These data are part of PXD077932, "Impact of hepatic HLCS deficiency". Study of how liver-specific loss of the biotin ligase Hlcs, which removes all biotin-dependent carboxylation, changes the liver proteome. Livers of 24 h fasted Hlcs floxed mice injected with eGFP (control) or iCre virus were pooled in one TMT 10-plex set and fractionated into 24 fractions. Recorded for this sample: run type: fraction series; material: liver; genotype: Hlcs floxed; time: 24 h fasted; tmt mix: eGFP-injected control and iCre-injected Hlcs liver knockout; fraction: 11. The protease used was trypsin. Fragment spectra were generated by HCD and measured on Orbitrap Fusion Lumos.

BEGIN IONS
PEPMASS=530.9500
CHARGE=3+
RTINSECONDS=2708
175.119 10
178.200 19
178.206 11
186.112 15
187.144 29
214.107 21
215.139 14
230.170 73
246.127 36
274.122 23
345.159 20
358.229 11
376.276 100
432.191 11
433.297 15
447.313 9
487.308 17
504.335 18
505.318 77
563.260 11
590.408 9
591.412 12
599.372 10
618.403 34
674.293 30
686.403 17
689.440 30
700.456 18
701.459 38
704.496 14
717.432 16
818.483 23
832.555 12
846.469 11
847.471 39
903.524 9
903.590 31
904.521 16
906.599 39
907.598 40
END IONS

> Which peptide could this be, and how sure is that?
C(cam)IASNQVEALEK(tmt)
P(correct): 0.99

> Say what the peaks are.
tag ion	230.170
a2	246.127
b2	274.122
b3	345.159
y1	376.276
b4	432.191
y2-H2O	487.308
y2	505.318
y3	618.403
b6	674.293
y4	689.440
y5	818.483

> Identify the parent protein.
Leucine-rich PPR motif-containing protein, mitochondrial (Lrpprc, Q6PB66), residues 929 to 940.

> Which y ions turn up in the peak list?
y1, y2, y3, y4 and y5.

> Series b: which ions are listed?
b2, b3, b4 and b6.